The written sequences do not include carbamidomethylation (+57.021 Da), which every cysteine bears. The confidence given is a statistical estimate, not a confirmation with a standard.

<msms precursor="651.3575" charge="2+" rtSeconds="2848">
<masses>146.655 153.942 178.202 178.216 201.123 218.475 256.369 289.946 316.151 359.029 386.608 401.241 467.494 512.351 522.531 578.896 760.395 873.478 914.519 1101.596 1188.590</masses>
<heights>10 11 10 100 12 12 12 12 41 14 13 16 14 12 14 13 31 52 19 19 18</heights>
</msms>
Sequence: LSDILNEK[GG]AGK
Match confidence: 0.55
Lower-ranked matches: LSDILNEKAGK[GG], 0.30
Precursor neutral mass: 1300.700 Da
Marked peaks under the best match:
760.395: y6
873.478: y7 +L
1101.596: y9 +DI
201.123: b2 +LS
316.151: b3 +D

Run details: Organism: Homo sapiens. Proteolysis: trypsin. Run on Orbitrap Fusion Lumos, fragmented with HCD.